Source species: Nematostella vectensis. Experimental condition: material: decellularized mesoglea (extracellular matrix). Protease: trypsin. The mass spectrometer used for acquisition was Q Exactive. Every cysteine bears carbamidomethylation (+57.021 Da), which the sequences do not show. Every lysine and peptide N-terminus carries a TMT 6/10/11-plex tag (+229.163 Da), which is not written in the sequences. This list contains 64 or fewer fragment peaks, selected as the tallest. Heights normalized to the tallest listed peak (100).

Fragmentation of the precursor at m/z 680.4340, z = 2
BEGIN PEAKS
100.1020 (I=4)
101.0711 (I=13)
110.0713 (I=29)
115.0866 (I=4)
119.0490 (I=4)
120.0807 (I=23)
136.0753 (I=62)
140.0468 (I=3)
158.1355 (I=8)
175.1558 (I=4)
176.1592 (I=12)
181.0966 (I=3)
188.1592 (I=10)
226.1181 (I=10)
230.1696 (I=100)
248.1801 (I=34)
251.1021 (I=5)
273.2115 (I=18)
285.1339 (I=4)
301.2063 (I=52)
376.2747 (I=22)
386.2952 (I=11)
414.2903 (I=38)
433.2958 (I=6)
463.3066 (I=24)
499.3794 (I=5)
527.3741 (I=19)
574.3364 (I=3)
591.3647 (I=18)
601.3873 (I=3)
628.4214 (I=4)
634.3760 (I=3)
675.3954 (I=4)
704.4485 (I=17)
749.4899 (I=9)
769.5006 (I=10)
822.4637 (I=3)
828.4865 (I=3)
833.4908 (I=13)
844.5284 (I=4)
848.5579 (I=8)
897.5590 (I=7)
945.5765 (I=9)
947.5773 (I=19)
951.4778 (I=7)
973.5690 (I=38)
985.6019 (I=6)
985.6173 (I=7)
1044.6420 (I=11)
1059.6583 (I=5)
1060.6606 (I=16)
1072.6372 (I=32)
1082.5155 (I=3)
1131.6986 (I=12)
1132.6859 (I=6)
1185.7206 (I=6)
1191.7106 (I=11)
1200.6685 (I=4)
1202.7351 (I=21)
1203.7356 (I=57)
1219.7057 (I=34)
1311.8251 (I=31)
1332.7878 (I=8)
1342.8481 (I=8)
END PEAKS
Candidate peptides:
1) ALLELQSK (0.99)
PTMs: only the fixed ones
Elemental formula: C56[13C]8H112N12[15N]2O17
Precursor error: -0.3 ppm
Intensity explained: 38%
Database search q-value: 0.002
Species: Nematostella vectensis
Residues whose order the peaks leave open: none
Assignments: 101.0711 is imm Q, 230.1696 is intact tag, 273.2115 is a1, 301.2063 is b1, 376.2747 is y1, 386.2952 is a2, 414.2903 is b2, 463.3066 is y2, 499.3794 is a3, 527.3741 is b3, 574.3364 is y3-NH3, 591.3647 is y3, 704.4485 is y4, 769.5006 is b5, 833.4908 is y5, 897.5590 is b6, 1059.6583 is y7